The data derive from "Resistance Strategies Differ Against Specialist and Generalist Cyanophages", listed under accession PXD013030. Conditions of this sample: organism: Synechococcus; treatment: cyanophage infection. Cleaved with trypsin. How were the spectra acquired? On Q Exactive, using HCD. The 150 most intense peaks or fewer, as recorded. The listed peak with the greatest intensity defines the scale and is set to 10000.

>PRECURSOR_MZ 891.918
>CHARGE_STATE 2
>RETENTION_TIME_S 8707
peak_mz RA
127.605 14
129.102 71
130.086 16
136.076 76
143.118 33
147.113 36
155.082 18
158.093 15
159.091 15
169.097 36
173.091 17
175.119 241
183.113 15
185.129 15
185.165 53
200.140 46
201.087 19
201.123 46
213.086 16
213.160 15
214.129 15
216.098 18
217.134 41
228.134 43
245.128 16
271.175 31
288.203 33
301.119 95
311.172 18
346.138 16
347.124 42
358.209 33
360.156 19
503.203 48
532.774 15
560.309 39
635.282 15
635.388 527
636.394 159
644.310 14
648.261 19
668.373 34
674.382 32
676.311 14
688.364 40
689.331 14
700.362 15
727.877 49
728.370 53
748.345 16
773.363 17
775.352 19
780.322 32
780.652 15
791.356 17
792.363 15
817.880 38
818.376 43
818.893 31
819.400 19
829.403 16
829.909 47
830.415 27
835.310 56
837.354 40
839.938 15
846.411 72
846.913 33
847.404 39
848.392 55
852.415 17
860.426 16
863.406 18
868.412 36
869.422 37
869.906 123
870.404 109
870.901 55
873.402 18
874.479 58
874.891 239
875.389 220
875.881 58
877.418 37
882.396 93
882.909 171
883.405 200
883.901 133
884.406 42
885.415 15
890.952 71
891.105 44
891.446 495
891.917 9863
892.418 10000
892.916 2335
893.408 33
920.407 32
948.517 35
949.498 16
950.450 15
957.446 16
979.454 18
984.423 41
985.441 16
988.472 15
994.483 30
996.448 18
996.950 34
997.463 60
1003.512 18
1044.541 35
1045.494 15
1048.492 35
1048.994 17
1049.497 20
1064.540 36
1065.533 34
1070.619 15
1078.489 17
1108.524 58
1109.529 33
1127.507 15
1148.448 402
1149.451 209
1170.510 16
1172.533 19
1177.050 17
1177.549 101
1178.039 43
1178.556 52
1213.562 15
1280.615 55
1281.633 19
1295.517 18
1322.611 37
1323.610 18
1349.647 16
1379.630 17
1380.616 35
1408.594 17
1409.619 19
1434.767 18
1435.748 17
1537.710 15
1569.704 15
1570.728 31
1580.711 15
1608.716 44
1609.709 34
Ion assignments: 175.119 is y1, 288.203 is y2, 635.388 is y5, 948.517 is y8, 1569.704 is y13, 214.129 is b1, 503.203 is b3, 835.310 is b6, 1148.448 is b9, 1295.517 is b10, 648.261 is b10(2+), 1408.594 is b11, 1608.716 is b13, 158.093 is y1-17, 271.175 is y2-17, 358.209 is y3-17, 1580.711 is a13, 882.909 is p-18(2+), 891.917 is p(2+), 636.394 is y5 M+1, 883.405 is p-18(2+) M+1, 883.901 is p-18(2+) M+2, 884.406 is p-18(2+) M+3, 892.418 is p(2+) M+1, 892.916 is p(2+) M+2, 1149.451 is b9 M+1, 1609.709 is b13 M+1
ID: [Carbamidomethyl]-RC[Carbamidomethyl]ETAC[Carbamidomethyl]PTDFLSIR, 45%; alternatively RC[Carbamidomethyl]E[Carbamidomethyl]TAC[Carbamidomethyl]PTDFLSIR, 25%; alternatively something unlisted, 30%